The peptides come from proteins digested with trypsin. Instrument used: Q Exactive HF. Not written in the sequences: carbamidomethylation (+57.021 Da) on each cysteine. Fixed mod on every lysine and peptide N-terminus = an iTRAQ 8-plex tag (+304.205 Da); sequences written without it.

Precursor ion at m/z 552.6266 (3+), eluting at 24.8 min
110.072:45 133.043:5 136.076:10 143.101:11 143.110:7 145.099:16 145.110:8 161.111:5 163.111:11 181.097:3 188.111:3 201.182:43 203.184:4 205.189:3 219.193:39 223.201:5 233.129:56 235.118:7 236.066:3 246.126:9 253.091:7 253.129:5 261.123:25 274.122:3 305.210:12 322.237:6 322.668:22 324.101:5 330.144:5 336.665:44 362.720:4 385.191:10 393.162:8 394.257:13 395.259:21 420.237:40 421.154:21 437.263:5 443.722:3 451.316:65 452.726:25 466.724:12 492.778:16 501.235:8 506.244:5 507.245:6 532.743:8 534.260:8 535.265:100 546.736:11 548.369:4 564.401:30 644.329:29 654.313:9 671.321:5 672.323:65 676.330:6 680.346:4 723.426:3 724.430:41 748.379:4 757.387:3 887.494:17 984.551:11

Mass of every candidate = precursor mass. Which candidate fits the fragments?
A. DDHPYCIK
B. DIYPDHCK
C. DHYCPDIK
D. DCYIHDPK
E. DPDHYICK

Chosen: A (DDHPYCIK).

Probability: 99%
Fragment annotation: 110.07 -> imm. H | 133.04 -> imm. C(cam) | 136.08 -> imm. Y | 233.13 -> internal-PY-CO | 235.12 -> internal-HP | 246.13 -> internal-CI-CO | 253.09 -> internal-DH | 261.12 -> internal-PY | 274.12 -> internal-CI | 305.21 -> cleaved tag | 324.10 -> internal-YC | 336.67 -> b3++ | 362.72 -> y3++ | 385.19 -> b4++ | 420.24 -> b1+ | 421.15 -> internal-PYC | 451.32 -> y1+ | 466.72 -> b5++ | 492.78 -> y5++ | 535.27 -> b2+ | 546.74 -> b6++ | 564.40 -> y2+ | 644.33 -> a3+ | 654.31 -> b3-H2O+ | 672.32 -> b3+ | 724.43 -> y3+ | 887.49 -> y4+ | 984.55 -> y5+